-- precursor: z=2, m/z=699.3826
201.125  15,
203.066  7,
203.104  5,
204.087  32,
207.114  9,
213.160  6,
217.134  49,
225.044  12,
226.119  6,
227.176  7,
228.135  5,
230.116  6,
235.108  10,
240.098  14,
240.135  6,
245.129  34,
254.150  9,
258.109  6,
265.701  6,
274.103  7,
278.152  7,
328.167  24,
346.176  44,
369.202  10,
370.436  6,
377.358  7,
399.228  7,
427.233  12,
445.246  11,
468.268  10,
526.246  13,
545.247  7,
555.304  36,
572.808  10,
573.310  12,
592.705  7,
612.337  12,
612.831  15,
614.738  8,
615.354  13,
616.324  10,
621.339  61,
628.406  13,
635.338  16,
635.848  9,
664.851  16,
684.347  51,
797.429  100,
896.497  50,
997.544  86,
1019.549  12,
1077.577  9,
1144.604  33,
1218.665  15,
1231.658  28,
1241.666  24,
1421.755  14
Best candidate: GVPFTVLESVH(+57.02)R
How sure: moderate
Measured neutral mass: 1396.751 Da
Matched peaks: {"369.202": "y2", "468.268": "y3", "555.304": "y4", "684.347": "y5", "797.429": "y6", "896.497": "y7", "997.544": "y8", "1144.604": "y9", "572.808": "y9²⁺", "1241.666": "y10", "621.339": "y10²⁺", "254.150": "b3", "612.337": "y10-H2O²⁺", "612.831": "y10-NH3²⁺", "201.125": "internal TV", "213.160": "internal VL", "217.134": "internal PF-CO", "245.129": "internal PF", "328.167": "internal PFT-H2O", "346.176": "internal PFT", "445.246": "internal VPFT", "573.310": "y9²⁺ iso1"}

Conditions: Sample source (organism): Galleria mellonella. Conditions of this sample: material: saliva; time: larva; medium: beeswax. Protease: trypsin. Spectra from Q Exactive HF.